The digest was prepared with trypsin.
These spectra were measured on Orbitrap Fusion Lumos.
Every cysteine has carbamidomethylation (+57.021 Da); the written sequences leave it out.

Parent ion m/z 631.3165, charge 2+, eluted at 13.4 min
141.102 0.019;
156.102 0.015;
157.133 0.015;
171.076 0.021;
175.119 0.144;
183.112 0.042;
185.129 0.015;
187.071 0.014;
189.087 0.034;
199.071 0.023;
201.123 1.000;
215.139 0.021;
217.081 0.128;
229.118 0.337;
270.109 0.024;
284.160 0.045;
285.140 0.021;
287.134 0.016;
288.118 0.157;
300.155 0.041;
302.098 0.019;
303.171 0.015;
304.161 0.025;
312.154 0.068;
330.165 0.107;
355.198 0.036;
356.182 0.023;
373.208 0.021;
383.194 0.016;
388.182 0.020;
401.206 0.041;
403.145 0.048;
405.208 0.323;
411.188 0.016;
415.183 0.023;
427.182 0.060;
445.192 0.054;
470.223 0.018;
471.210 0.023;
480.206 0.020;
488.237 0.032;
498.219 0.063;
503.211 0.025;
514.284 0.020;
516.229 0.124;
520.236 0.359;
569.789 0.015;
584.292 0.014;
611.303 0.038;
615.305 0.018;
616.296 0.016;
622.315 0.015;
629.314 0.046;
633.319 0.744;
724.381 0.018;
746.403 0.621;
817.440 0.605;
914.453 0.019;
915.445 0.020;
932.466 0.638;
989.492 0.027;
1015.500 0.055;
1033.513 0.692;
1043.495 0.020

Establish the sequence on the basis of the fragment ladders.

Precursor m/z = 631.3165, charge = 2+, neutral mass = 1260.618 Da.

The y series is read from the C-terminus and starts from water plus a proton (19.018):
y1 175.119: +156.101 = R
y2 304.161: +129.042 = E
y3 405.208: +101.047 = T
y4 520.236: +115.028 = D
y5 633.319: +113.083 = L/I
y6 746.403: +113.084 = L/I
y7 817.440: +71.037 = A
y8 932.466: +115.026 = D
y9 1033.513: +101.047 = T
What is left from the last y ion to MH+: 228.11 = a gap (could be D + L/I, or E + V, or M + P, in either order)

With a proton (1.007) as the starting point, the b ladder from the N-terminus reads:
b2 229.118: +228.111 = a gap (could be D + L/I, or E + V, or M + P, in either order)
b3 330.165: +101.047 = T
b4 445.192: +115.027 = D
b5 516.229: +71.037 = A
b6 629.314: +113.085 = L/I

Putting the steps together: [gap 228.111]TDALLDTER. This is not a full sequence. Leu and Ile weigh the same, so both are written L.

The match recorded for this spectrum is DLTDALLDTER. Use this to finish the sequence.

- DL: calculated 228.111, observed 228.111
Its calculated mass is 1260.620 Da, and the precursor gives 1260.618.

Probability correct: 99%
Matched peaks: int(AL-CO) (157.133), y1+ (175.119), int(AL) (185.129), int(DA) (187.071), int(TD-CO) (189.087), int(TD-H2O) (199.071), a2+ (201.123), int(LT) (215.139), int(TD) (217.081), b2+ (229.118), int(TDA-H2O) (270.109), y2-NH3+ (287.134), int(TDA) (288.118), int(DAL) (300.155), y2+ (304.161), b3-H2O+ (312.154), b3+ (330.165), y3-NH3+ (388.182), y3+ (405.208), b4-H2O+ (427.182), b4+ (445.192), a5+ (488.237), b5-H2O+ (498.219), y4-NH3+ (503.211), b5+ (516.229), y4+ (520.236), b6-H2O+ (611.303), y5-H2O+ (615.305), y5-NH3+ (616.296), parent-H2O++ (622.315), b6+ (629.314), y5+ (633.319), b7-H2O+ (724.381), y6+ (746.403), y7+ (817.440), y8-H2O+ (914.453), y8-NH3+ (915.445), y8+ (932.466), y9-H2O+ (1015.500), y9+ (1033.513)